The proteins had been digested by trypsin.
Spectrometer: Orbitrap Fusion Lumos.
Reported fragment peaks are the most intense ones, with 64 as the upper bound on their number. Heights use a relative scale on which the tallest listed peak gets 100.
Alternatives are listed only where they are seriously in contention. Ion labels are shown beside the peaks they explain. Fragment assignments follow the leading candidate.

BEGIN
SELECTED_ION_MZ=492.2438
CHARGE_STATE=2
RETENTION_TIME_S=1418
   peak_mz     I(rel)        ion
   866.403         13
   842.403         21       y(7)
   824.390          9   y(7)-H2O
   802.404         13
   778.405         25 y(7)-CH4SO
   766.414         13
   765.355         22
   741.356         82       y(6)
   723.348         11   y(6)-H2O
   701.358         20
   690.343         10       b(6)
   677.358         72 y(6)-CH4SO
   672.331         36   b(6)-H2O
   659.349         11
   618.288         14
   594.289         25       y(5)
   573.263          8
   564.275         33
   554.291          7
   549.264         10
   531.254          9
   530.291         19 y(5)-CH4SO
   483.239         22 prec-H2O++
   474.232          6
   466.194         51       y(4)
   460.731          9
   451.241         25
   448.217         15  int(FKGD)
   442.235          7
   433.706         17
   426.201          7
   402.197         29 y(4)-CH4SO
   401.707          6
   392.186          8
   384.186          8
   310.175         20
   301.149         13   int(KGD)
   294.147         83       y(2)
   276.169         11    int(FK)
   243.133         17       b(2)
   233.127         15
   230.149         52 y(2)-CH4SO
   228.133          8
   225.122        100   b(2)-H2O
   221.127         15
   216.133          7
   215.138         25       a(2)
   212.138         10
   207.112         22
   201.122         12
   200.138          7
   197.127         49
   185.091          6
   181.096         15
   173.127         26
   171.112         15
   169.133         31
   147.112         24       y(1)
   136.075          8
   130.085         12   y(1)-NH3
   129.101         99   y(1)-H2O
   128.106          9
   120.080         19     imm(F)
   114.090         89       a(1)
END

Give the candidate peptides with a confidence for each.
(+42.01)-VTFKGDM(+15.99)K (confidence 90%)